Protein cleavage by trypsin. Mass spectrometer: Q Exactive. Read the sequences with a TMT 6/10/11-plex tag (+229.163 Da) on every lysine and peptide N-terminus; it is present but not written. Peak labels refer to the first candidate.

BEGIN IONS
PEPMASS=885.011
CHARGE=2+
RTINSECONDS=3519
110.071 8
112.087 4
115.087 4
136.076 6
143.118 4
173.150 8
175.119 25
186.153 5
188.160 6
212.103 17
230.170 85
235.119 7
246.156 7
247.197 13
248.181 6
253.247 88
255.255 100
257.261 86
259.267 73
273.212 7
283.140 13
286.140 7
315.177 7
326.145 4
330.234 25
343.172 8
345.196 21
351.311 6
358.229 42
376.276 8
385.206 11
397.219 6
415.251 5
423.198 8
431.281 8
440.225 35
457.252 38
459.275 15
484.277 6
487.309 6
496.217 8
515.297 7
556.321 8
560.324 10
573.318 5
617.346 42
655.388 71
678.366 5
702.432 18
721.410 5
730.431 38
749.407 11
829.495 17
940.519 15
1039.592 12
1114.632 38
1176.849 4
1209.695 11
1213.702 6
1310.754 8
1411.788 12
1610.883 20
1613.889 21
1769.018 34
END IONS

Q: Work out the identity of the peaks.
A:
112.087: immonium R-NH3
175.119: y1
230.170: whole tag
246.156: y2
283.140: internal PNA
286.140: internal GLD
330.234: a1
343.172: y3-NH3
358.229: b1
385.206: internal VGLD
431.281: a2
440.225: y4-NH3
457.252: y4
459.275: b2
556.321: y5
560.324: b3
617.346: b4
655.388: y6
702.432: a5
730.431: b5
829.495: b6
940.519: y9
1039.592: y10
1114.632: b9
1209.695: y12
1213.702: b10
1310.754: y13
1411.788: y14
1769.018: parent

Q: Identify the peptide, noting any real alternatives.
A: QTTGIVGLDVVPNAR, probability 99%

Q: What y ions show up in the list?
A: y1, y2, y4, y5, y6, y9, y10, y12, y13 and y14.